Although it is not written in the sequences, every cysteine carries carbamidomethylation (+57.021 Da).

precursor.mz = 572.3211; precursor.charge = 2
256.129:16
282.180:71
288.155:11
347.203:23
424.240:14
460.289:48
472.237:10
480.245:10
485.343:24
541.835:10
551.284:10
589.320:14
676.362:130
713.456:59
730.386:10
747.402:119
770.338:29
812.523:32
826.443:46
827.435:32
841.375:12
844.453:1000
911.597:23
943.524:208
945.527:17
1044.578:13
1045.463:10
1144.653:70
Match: VTVPASELATR [0.99]
Formula: C49H86N14O17; Theoretical neutral mass: 1142.6295 Da; Precursor error: -1.7 ppm; Intensity explained: 83%; Bonds covered: 7 of 10; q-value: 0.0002; Observed mass: 1142.628 Da; Residues whose order the peaks leave open: S6-E7, A9-R11
Explained peaks: y3 at 347.20; y4 at 460.29; y6 at 676.36; y7 at 747.40; y8 at 844.45; y9 at 943.52; y10 at 1044.58; y7-17 at 730.39; y8-18 at 826.44; y8-17 at 827.44; b3-18 at 282.18; int PAS at 256.13

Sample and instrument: Species sampled: Caulobacter vibrioides NA1000. Conditions of this sample: strain: NA1000; medium: PYE. The digesting enzyme was trypsin. Data were collected on timsTOF Pro.